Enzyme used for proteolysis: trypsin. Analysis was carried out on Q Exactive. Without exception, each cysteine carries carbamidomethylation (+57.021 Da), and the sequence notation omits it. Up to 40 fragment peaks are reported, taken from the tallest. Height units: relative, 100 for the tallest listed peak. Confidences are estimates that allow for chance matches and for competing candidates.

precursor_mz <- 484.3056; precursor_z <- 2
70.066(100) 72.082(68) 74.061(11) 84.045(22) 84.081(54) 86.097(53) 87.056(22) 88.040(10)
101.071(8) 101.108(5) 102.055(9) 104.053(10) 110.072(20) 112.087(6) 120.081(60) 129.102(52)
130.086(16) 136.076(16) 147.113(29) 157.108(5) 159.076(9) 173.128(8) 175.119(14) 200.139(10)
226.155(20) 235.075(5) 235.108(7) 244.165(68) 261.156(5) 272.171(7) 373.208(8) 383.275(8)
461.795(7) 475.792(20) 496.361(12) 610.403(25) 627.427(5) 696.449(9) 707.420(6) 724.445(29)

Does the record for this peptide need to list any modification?
No, nothing to report.

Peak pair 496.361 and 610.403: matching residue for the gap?
The gap amounts to 114.042; the matching residue is asparagine (N) at residue mass 114.043.

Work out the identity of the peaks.
y1+ (147.11); y2+ (244.17); b3+ (383.28); b4+ (496.36); b5+ (610.40); b6+ (724.45); y1-H2O+ (129.10); y1-NH3+ (130.09); y2-H2O+ (226.16); b6-NH3+ (707.42); a6+ (696.45); precursor-NH3++ (475.79); P immonium (70.07); K-NH3 immonium (84.08); L/I immonium (86.10); N immonium (87.06); K immonium (101.11); R-NH3 immonium (112.09)

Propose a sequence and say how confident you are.
RIILNNPK
Match confidence: 0.99
Could also be: none

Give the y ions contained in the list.
y1 and y2.